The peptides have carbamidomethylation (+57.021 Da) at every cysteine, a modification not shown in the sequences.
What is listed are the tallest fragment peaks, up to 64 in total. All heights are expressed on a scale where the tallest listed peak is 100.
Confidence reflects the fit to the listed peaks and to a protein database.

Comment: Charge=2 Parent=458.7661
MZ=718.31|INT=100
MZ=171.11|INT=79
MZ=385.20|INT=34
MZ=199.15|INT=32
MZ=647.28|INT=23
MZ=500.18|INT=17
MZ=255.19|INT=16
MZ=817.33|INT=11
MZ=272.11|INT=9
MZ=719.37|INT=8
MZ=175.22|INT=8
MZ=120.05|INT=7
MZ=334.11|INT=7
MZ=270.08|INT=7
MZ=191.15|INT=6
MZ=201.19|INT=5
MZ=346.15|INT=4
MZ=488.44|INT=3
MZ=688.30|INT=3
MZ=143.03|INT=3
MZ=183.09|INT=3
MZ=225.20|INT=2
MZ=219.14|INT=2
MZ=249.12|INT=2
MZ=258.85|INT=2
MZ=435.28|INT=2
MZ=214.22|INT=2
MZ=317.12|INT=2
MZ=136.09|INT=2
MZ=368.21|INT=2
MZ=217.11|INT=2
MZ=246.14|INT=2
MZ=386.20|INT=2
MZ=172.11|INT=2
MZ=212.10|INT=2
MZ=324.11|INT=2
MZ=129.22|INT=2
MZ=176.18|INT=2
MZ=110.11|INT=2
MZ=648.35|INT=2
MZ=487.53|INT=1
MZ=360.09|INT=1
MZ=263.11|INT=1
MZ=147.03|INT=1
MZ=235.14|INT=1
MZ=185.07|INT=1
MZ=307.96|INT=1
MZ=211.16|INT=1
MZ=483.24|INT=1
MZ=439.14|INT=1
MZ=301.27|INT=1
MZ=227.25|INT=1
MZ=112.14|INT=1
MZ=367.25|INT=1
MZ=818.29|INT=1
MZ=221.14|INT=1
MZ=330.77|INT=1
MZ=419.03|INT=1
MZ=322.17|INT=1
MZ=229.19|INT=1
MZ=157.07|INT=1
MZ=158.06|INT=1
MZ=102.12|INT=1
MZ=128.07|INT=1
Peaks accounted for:
immonium F 120.05
a2 171.11
y1 175.22
b2 199.15
y2-NH3 255.19
b3 270.08
y2 272.11
y3 385.20
y3 M+1 386.20
y4 500.18
y5 647.28
y5 M+1 648.35
y6 718.31
y6 M+1 719.37
y7 817.33
y7 M+1 818.29
Shortlist:
  VVAFDLPR [0.99]
Molecular formula: C43H69N11O11
Mass error: -0.2 ppm
Bonds covered: 7 of 7
Protein's organism: Salmonella phage
Neutral mass: 915.518 Da
Residues whose order the peaks leave open: none

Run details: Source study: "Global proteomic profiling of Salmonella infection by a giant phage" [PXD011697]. The biological material was derived from Salmonella phage SPN3US. The sample: material: cells; medium: M9CA medium with glucose. The proteins underwent trypsin digestion. The mass spectrometer used for acquisition was Orbitrap Fusion Lumos. Low-resolution MS/MS; allow 0.5 m/z on fragment masses.